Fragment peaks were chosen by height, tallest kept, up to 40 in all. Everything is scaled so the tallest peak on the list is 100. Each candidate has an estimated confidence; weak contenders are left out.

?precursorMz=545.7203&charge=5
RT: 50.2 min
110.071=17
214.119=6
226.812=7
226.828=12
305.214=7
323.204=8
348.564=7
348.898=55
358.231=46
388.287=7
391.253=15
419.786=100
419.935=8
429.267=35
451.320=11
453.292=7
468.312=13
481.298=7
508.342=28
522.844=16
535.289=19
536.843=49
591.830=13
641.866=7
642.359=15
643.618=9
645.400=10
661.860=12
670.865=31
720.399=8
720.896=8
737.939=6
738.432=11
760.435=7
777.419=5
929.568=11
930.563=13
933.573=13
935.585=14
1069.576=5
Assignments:
451.320,y1
508.342,y2
645.400,y3
323.204,y3^2
1069.576,y7
535.289,y7^2
591.830,y8^2
642.359,y9^2
670.865,y10^2
720.399,y11^2
777.419,y12^2
419.786,b2^2
468.312,b3^2
536.843,b4^2
358.231,b4^3
391.253,b5^3
429.267,b6^3
481.298,b8^3
661.860,y10-H2O^2
214.119,internal VN
110.071,Imm-H
305.214,whole tag
720.896,y11^2+i
Interpretation: [TMTpro]-TK[TMTpro]PHVNVGTIGH[Oxidation]VDHGK[TMTpro]
Probability correct: 70%
Runners-up: something unlisted, 30%

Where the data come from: Enzyme used for proteolysis: trypsin. The instrument used was Orbitrap Fusion Lumos.